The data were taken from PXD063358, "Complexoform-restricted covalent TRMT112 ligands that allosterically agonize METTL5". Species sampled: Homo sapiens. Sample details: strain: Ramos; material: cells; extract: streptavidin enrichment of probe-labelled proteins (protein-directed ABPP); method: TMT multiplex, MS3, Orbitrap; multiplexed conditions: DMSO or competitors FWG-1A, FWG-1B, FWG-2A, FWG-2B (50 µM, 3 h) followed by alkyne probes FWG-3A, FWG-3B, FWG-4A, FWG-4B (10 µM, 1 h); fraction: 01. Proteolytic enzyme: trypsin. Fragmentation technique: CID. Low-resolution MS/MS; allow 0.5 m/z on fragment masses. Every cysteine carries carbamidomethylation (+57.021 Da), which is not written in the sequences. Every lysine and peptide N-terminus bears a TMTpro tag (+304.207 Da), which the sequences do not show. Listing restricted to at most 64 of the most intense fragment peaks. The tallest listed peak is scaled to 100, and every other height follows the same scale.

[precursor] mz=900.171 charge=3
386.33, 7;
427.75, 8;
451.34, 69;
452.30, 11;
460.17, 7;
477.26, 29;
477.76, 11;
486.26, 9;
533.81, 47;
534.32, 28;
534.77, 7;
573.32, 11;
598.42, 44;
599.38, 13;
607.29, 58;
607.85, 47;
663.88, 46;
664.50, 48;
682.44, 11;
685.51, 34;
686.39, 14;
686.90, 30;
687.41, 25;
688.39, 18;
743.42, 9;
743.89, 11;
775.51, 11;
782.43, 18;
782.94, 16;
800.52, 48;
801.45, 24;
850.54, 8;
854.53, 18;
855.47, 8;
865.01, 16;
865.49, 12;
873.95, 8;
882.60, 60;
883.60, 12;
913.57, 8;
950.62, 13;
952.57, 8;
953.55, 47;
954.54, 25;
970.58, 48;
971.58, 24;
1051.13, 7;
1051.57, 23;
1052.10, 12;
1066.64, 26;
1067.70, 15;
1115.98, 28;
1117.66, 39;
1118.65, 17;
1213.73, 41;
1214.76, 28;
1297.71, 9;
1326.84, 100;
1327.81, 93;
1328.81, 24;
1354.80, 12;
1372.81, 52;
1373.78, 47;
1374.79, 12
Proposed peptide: SYELGVLFLPSAFGLDSFK, 99%
Modifications: only the fixed ones; Formula: C117[13C]14H198N22[15N]4O34; Explained intensity: 62%; Precursor neutral mass: 2697.491 Da
Ion assignments:
427.75	b5^2+
451.34	y1
452.30	y1 isotope
598.42	y2
599.38	y2 isotope
663.88	b9^2+
685.51	y3
686.39	y3 isotope
686.90	y10^2+
743.89	y11^2+
782.43	y4-H2O or b12-H2O^2+
800.52	y4
801.45	y4 isotope
854.53	b5
855.47	b5 isotope
873.95	y13^2+
913.57	y5
952.57	y6-H2O
953.55	b6
954.54	b6 isotope
970.58	y6
971.58	y6 isotope
1051.13	b17^2+
1066.64	b7
1067.70	b7 isotope
1117.66	y7
1118.65	y7 isotope
1213.73	b8
1214.76	b8 isotope
1326.84	b9
1327.81	b9 isotope
1354.80	y10-H2O
1372.81	y10
1373.78	y10 isotope